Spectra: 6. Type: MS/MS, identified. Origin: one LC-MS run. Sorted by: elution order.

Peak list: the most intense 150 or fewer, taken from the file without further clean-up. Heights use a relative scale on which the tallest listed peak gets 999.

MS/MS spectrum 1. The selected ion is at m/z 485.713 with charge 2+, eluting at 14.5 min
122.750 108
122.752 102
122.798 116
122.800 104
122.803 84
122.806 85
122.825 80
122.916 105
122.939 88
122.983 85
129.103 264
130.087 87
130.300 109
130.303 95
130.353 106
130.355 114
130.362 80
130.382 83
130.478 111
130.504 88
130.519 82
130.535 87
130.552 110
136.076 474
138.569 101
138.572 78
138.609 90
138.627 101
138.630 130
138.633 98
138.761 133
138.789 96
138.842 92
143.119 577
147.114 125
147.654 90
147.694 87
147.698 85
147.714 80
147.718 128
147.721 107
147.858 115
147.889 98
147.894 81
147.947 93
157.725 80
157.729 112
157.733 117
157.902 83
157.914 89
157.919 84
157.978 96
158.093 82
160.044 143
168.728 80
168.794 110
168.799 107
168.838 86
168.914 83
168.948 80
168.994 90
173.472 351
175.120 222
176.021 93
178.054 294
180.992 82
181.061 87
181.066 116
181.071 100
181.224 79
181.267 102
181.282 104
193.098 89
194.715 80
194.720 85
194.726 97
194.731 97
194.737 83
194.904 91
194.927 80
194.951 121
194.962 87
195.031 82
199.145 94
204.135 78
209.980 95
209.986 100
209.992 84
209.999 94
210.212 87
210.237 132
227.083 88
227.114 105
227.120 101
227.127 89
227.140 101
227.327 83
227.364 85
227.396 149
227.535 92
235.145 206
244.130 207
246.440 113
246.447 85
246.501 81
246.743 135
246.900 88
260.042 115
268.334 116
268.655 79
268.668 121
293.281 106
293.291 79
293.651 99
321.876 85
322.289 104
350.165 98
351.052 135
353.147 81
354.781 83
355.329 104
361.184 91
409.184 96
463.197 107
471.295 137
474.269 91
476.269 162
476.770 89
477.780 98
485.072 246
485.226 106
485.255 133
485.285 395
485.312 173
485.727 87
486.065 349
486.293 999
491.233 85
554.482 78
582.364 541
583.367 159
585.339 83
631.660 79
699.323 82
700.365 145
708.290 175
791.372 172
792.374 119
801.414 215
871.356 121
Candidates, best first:
1. VYEDMEGK	0.85
Explained intensity: 8%
Fragment matches:
- Y immonium, 136.076
- y1-H2O+, 129.103
- a2+, 235.145
- y6+, 708.290
- y1+, 147.114
- y7+, 871.356
- y1-NH3+, 130.087
- y2+, 204.135

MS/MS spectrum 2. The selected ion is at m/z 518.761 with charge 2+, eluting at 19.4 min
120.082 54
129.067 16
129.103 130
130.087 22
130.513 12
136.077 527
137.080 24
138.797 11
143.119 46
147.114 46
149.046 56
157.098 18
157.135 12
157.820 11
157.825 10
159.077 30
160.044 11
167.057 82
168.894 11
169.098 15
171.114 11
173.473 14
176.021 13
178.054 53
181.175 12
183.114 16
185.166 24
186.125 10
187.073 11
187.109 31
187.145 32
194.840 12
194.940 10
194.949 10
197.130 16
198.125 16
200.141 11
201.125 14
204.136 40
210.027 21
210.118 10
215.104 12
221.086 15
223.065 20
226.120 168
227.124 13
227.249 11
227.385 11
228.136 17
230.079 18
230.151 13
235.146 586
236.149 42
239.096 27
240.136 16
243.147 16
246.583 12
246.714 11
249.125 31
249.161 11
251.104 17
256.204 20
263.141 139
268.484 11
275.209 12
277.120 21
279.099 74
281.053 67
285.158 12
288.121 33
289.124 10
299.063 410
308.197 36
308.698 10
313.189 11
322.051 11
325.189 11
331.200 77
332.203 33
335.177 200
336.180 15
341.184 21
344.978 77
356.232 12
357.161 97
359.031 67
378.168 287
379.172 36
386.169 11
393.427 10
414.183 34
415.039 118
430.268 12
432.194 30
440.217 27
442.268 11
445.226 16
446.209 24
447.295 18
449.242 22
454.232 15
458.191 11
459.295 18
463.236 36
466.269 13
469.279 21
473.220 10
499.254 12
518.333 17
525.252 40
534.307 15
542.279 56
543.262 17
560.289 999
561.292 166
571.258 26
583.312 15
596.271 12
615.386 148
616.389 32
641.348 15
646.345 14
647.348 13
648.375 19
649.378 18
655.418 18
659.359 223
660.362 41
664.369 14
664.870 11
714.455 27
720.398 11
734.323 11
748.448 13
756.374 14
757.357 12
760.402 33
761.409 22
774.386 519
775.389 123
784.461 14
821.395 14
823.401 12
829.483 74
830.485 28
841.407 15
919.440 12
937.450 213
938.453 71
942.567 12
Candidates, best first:
1. VYDVPQMGK	0.99
Explained intensity: 63%
Fragment matches:
- y5+, 560.289
- a2+, 235.146
- Y immonium, 136.077
- y7+, 774.386
- b3+, 378.168
- y6+, 659.359
- y8+, 937.450
- y3+, 335.177
- internal PQ, 226.120
- y5+ 13C, 561.292
- b2+, 263.141
- y1-H2O+, 129.103
- y7+ 13C, 775.389
- internal PQM, 357.161
- internal YD, 279.099
- y8+ 13C, 938.453
- y1+, 147.114
- a2+ 13C, 236.149
- y6+ 13C, 660.362
- y2+, 204.136
- b3+ 13C, 379.172
- y4+, 463.236
- internal PQMG, 414.183
- y2-NH3+, 187.109
- internal DVPQ, 440.217
- y4-NH3+, 446.209
- Y immonium 13C, 137.080
- y1-NH3+, 130.087
- internal YD-CO, 251.104
- y5-NH3+, 543.262
- internal PQ-CO, 198.125
- internal VP, 197.130
- y4-H2O+, 445.226
- y3+ 13C, 336.180
- y7-H2O+, 756.374
- internal PQ 13C, 227.124
- y8-H2O+, 919.440
- y7-NH3+, 757.357
- internal DV, 215.104
- internal VPQ, 325.189
- y2-H2O+, 186.125
Further peaks fit a co-eluting peptide: TGEVAFVPSK/2 at m/z 517.78, with b2+ 159.077, b3+ 288.121, y3+ 331.200, y4+ 430.268, y6+ 648.375

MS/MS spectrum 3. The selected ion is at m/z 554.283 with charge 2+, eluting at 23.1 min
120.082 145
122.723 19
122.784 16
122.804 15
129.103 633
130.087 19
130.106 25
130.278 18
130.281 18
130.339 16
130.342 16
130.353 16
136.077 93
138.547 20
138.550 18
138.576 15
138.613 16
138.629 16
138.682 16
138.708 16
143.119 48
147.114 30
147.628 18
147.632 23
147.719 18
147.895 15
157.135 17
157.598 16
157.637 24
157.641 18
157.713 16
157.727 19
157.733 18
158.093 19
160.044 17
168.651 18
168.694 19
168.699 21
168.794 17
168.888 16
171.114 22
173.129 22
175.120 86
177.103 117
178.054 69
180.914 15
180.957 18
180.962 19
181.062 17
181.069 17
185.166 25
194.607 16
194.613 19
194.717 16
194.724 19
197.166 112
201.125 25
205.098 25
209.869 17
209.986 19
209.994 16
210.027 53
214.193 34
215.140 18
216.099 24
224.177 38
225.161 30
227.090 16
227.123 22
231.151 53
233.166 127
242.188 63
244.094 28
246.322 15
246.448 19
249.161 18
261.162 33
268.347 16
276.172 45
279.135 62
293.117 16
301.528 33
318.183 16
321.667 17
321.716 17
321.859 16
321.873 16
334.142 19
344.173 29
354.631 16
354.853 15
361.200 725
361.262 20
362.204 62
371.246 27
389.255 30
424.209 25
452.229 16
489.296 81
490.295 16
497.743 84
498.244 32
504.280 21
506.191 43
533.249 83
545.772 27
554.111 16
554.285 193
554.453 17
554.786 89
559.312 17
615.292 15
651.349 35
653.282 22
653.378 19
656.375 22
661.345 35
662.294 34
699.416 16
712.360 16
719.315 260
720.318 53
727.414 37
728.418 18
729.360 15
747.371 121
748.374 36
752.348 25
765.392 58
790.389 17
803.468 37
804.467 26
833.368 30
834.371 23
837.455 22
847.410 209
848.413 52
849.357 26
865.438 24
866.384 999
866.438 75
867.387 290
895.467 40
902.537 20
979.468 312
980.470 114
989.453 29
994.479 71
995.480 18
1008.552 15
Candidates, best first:
1. KIFGEGDWR	0.99
Explained intensity: 53% | Source protein: 50S ribosomal protein L17 (rplQ, Q1Q167) | Species: Kuenenia stuttgartiensis
Fragment matches:
- y7+, 866.384
- y2+, 361.200
- y8+, 979.468
- y7+ 13C, 867.387
- y6+, 719.315
- p++, 554.285
- F immonium, 120.082
- internal IF-CO, 233.166
- b7+, 747.371
- internal FG-CO, 177.103
- y8+ 13C, 980.470
- p++ 13C, 554.786
- y1+, 175.120
- y4+, 533.249
- b2+, 242.188
- y2+ 13C, 362.204
- y6+ 13C, 720.318
- b2-H2O+, 224.177
- b7+ 13C, 748.374
- y5+, 662.294
- a2+, 214.193
- internal IF, 261.162
- b2-NH3+, 225.161
- b3+, 389.255
- y2-NH3+, 344.173
- internal GEG, 244.094
- p-NH3++, 545.772
- b3-H2O+, 371.246
- y7-NH3+, 849.357
- internal FG, 205.098
- a3+, 361.262
- internal FGE, 334.142
- y1-NH3+, 158.093
- internal IFG, 318.183
- b7-H2O+, 729.360

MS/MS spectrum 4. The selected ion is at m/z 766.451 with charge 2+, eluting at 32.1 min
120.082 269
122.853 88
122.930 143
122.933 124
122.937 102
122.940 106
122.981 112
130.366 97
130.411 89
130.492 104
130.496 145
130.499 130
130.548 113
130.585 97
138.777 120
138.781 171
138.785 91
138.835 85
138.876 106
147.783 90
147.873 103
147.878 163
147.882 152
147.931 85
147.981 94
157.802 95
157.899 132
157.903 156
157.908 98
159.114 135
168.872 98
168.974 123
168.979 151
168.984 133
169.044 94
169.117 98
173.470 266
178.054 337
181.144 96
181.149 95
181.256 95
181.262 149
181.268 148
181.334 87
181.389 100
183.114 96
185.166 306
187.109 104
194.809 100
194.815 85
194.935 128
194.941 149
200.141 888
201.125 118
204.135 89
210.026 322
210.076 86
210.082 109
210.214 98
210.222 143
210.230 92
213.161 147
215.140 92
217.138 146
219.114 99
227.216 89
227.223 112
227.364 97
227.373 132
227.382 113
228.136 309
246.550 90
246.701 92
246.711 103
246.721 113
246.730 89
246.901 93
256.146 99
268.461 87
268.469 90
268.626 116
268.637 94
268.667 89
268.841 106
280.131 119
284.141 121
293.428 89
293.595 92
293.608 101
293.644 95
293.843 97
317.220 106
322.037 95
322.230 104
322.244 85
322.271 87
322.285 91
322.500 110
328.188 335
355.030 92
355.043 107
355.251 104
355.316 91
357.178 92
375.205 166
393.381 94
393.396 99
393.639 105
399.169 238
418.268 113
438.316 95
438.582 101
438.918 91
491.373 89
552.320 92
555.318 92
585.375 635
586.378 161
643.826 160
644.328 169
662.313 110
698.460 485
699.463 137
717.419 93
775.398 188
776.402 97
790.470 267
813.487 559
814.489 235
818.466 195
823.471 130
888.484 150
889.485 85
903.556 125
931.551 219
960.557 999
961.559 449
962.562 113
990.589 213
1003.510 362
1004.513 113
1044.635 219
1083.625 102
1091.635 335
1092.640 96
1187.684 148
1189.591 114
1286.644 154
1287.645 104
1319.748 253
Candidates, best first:
1. LVDITSLSATIGLTK	0.90
Explained intensity: 10% | Source protein: Putative acyl carrier protein (acpP, Q1Q2X6) | Species: Kuenenia stuttgartiensis
Fragment matches:
- b3+, 328.188
- y11+, 1091.635
- a2+, 185.166
- y8+, 790.470
- y13+, 1319.748
- y10+, 990.589
- y12-NH3+, 1187.684
- b2+, 213.161
- y9+, 903.556
- y4+, 418.268
- y11+ 13C, 1092.640

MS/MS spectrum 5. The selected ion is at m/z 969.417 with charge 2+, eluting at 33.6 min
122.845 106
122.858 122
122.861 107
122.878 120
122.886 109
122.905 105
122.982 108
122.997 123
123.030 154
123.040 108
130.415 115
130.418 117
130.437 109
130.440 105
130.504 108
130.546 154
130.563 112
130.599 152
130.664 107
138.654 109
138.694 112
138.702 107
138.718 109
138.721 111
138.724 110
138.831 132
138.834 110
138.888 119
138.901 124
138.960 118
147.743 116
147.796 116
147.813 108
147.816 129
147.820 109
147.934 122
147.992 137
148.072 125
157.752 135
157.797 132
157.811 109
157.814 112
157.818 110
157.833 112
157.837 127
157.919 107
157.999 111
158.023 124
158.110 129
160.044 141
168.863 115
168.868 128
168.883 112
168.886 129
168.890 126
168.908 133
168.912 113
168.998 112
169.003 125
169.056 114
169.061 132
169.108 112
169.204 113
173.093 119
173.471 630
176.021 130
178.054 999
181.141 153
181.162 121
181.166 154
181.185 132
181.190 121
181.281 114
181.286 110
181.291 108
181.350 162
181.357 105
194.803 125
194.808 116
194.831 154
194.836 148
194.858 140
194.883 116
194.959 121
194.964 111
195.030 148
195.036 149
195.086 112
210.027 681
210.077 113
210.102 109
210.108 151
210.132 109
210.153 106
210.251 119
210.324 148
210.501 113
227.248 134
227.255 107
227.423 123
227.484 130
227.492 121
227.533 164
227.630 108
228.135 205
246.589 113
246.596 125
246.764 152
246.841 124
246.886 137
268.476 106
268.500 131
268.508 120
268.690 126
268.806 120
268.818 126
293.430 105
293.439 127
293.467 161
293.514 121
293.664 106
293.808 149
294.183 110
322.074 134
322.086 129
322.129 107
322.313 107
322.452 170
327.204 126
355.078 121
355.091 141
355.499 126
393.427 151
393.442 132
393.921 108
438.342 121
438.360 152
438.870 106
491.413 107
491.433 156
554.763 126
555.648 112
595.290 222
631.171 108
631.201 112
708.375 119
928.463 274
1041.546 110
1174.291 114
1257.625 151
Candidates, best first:
1. EFDEC[+57.0215]SEIGYIWDFK	0.90
Explained intensity: 5% | Source protein: Uncharacterized protein (KsCSTR_28180, Q1Q0T5) | Species: Kuenenia stuttgartiensis
Fragment matches:
- y7+, 928.463
- y4+, 595.290
- y10+, 1257.625
- y5+, 708.375
- y2+, 294.183
- y8+, 1041.546

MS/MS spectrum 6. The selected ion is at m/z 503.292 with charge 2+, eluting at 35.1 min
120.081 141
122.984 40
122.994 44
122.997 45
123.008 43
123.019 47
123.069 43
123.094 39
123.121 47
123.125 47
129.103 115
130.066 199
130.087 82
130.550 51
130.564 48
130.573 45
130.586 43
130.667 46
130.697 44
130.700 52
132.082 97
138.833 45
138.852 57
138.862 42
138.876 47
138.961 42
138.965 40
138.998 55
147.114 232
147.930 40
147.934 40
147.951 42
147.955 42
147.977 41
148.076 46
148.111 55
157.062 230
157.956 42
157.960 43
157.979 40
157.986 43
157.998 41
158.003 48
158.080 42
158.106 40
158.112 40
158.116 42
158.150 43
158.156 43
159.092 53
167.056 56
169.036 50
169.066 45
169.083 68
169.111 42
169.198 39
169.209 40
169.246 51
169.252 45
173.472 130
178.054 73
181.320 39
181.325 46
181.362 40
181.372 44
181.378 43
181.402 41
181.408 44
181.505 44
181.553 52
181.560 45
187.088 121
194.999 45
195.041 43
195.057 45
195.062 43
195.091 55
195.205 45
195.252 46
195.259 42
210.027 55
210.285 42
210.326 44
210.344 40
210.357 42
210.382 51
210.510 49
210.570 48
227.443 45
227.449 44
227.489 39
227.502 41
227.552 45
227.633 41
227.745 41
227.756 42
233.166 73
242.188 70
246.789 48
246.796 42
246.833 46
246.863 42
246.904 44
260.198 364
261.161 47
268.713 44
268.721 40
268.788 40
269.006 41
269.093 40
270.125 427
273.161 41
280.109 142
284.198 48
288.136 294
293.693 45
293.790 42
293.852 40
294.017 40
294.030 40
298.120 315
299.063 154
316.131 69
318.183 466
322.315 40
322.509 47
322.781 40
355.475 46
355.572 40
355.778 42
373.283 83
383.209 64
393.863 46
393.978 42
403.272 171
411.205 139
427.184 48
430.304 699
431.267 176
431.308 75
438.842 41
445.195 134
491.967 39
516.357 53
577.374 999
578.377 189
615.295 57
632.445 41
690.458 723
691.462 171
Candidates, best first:
1. EWLFGLLK	0.99
Explained intensity: 45%
Fragment matches:
- y5+, 577.374
- y6+, 690.458
- y4+, 430.304
- internal LFG, 318.183
- y2+, 260.198
- b2-H2O+, 298.120
- a2+, 288.136
- y1+, 147.114
- y5+ 13C, 578.377
- internal LFGL, 431.267
- y6+ 13C, 691.462
- F immonium, 120.081
- b3-H2O+, 411.205
- y1-H2O+, 129.103
- y3+, 373.283
- y1-NH3+, 130.087
- y4+ 13C, 431.308
- internal LF-CO, 233.166
- y2-H2O+, 242.188
- b2+, 316.131
- b5-H2O+, 615.295
- W immonium, 159.092
- internal GLL, 284.198
- internal LF, 261.161

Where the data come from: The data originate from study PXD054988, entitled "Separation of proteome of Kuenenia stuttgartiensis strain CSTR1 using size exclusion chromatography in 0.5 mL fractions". Source organism: Candidatus Kuenenia stuttgartensis. Experimental condition: run type: fraction series; strain: CSTR1; material: cell extract; extract: size exclusion fraction F4 (0.5 mL); fraction: F4. Enzymatic digestion was performed using trypsin. Fragment spectra were generated by HCD and measured on Orbitrap Fusion.